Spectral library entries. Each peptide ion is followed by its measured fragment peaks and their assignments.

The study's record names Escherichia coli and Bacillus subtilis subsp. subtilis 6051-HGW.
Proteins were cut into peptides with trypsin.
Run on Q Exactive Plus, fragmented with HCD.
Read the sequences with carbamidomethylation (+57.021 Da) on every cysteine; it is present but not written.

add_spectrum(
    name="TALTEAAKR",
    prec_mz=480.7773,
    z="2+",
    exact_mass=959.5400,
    peaks={
    74.061: (67, "a1"),
    86.097: (667, "immonium L/I"),
    96.777: 260,
    101.072: 83,
    113.649: 50,
    145.097: (1000, "a2"),
    153.619: 54,
    161.866: 55,
    173.092: (859, "b2"),
    175.119: (120, "y1"),
    207.719: 54,
    215.140: (120, "internal LT"),
    241.155: 54,
    260.103: 56,
    338.195: (271, "y6++"),
    385.735: (58, "y7-H2O++"),
    386.233: 67,
    394.736: (539, "y7++"),
    430.253: (113, "y8++"),
    445.290: (390, "y4"),
    471.772: (219, "p-H2O++"),
    574.333: (439, "y5"),
    675.377: (722, "y6"),
    747.409: 87,
    788.457: (233, "y7")
}
)
How sure: 0.99